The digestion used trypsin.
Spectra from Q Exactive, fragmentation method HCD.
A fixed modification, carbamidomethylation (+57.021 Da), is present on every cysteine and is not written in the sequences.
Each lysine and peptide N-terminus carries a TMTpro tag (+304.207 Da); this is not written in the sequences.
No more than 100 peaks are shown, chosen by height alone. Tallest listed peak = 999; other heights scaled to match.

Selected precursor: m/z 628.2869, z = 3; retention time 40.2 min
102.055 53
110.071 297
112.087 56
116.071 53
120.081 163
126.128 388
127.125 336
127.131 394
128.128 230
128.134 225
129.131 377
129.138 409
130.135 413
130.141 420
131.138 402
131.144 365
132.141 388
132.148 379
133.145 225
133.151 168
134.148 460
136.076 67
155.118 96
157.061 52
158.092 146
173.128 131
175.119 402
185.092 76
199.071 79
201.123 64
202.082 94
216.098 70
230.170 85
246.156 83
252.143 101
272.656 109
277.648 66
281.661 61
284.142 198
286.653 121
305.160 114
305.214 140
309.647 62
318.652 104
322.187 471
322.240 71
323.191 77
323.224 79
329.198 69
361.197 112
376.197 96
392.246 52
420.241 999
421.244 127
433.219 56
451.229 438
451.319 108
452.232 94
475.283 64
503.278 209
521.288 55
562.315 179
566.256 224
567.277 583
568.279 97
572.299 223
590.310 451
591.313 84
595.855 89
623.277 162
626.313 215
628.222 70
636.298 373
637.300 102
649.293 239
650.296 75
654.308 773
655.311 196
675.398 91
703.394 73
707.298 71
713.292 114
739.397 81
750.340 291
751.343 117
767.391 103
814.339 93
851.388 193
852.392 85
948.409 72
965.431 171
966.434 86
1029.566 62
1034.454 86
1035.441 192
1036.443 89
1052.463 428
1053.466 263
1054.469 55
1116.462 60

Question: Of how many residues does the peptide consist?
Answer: Length: 13 residues.

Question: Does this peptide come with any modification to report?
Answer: Yes, it has oxidation on M2 and oxidation on M9.

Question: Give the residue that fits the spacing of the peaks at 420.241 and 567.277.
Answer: A difference of 147.036 is observed; it matches methionine (M) with oxidation, residue mass 147.035.

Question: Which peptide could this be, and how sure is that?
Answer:
#1 DM(ox)SISNTTM(ox)DEFR (99%)

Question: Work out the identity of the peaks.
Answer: 175.119 y1 +R | 322.187 y2 +F | 451.229 y3 +E | 566.256 y4 +D | 713.292 y5 +M(ox) | 814.339 y6 +T | 1116.462 y9 +SNT | 420.241 b1 +D | 567.277 b2 +M(ox) | 654.308 b3 +S | 767.391 b4 +I | 158.092 y1-17 | 305.160 y2-17 | 433.219 y3-18 | 649.293 y5-64 | 750.340 y6-64 | 851.388 y7-64 | 965.431 y8-64 | 1052.463 y9-64 | 503.278 b2-64 | 590.310 b3-64 | 636.298 b3-18 | 703.394 b4-64 | 392.246 a1 | 626.313 a3 | 739.397 a4 | 173.128 SI-28 internal | 201.123 SI internal | 202.082 SN internal | 216.098 NT internal | 102.055 imm E | 112.087 imm R-17 | 120.081 imm F | 305.214 tag ion | 126.128 reporter | 127.125 reporter | 127.131 reporter | 128.128 reporter | 128.134 reporter | 129.131 reporter | 129.138 reporter | 130.135 reporter | 130.141 reporter | 131.138 reporter | 131.144 reporter | 132.141 reporter | 132.148 reporter | 133.145 reporter | 133.151 reporter | 134.148 reporter | 323.191 y2 isotope | 421.244 b1 isotope | 452.232 y3 isotope | 568.279 b2 isotope | 591.313 b3-64 isotope | 637.300 b3-18 isotope | 650.296 y5-64 isotope | 655.311 b3 isotope | 751.343 y6-64 isotope | 852.392 y7-64 isotope | 966.434 y8-64 isotope | 1053.466 y9-64 isotope | 1054.469 y9-64 2nd isotope

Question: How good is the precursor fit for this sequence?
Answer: The calculated m/z equals 628.2876; accordingly, the error equals -1.1 ppm.

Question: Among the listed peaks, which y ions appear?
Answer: y1, y2, y3, y4, y5, y6 and y9.

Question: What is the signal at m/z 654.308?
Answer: m/z 654.308, ion b3, the first 3 residues (DMS), charge 1+.